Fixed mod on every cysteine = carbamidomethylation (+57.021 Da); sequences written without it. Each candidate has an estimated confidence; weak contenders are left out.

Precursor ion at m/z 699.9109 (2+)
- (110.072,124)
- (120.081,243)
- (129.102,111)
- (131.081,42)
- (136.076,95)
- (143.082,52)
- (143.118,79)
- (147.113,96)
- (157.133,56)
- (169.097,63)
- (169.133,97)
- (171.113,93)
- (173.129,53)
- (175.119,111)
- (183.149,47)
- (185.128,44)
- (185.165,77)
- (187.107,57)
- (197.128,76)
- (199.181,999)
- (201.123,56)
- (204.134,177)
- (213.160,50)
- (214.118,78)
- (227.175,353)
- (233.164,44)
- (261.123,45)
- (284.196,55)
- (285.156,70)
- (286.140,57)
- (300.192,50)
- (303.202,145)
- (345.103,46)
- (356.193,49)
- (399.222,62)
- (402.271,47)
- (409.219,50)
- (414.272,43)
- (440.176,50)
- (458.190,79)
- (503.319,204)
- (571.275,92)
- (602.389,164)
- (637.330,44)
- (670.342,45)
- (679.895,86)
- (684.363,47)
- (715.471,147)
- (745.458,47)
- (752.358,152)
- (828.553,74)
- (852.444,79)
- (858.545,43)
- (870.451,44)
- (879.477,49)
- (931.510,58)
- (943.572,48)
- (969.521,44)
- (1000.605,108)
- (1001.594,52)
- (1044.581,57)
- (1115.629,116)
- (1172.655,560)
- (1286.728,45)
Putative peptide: LLGDGDLLVTVVGK
Probability: 99%
Next best: n/a
PTMs: none
Chemical formula: C63H111N15O20
Error: -4.1 ppm
Share of listed intensity explained: 64%
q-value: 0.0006
Measured neutral mass: 1397.807 Da
Residues the ladder does not order: none
Annotation:
  129.10 y1-H2O
  143.12 internal LG-CO
  147.11 y1
  171.11 internal LG
  173.13 internal VT-CO
  185.17 internal LV-CO
  187.11 y2-NH3
  199.18 a2
  201.12 internal VT
  204.13 y2
  213.16 internal LV
  227.18 b2
  284.20 b3
  286.14 internal LGD
  300.19 internal VTV
  303.20 y3
  345.10 internal GDGD
  399.22 b4
  402.27 y4
  503.32 y5
  571.28 b6
  602.39 y6
  684.36 b7
  715.47 y7
  828.55 y8
  943.57 y9
  1000.61 y10
  1115.63 y11
  1172.66 y12

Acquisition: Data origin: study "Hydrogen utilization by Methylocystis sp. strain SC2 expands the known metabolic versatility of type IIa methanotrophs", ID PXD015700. Species: Methylocystis hydrogenophila. Sample details: strain: SC2; material: cells. The protease used was trypsin. Acquired on Q Exactive.